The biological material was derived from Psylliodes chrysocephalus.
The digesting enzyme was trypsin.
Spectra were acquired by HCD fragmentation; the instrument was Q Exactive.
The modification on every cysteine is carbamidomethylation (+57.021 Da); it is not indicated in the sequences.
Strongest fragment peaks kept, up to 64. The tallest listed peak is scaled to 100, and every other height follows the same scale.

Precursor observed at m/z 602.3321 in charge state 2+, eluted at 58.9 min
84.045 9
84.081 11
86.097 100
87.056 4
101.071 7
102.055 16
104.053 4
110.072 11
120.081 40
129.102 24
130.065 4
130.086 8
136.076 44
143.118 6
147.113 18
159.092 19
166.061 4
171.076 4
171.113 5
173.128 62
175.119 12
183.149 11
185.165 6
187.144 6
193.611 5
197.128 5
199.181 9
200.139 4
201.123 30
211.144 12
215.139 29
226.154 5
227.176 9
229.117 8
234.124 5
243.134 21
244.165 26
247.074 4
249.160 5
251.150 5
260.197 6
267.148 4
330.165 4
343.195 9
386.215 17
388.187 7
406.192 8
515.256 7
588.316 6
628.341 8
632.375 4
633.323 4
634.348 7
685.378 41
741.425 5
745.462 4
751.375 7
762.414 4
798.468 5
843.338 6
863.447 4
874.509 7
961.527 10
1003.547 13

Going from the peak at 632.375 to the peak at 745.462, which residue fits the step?
Observed difference: 113.087. Matching residue: leucine or isoleucine (L/I). Residue mass: 113.084.

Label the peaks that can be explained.
imm(L/I) 86.097, a2 173.128, b2 201.123, y1-H2O 129.102, y1 147.113, imm(E) 102.055, y8 1003.547, imm(K-NH3) 84.081, imm(E-H2O) 84.045, y1-NH3 130.086, imm(Q) 101.071, y7 874.509, y2 260.197, y5 632.375, y6 745.462, b3 330.165, imm(M) 104.053

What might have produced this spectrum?
1. SLEEIQMILK - strong, 90%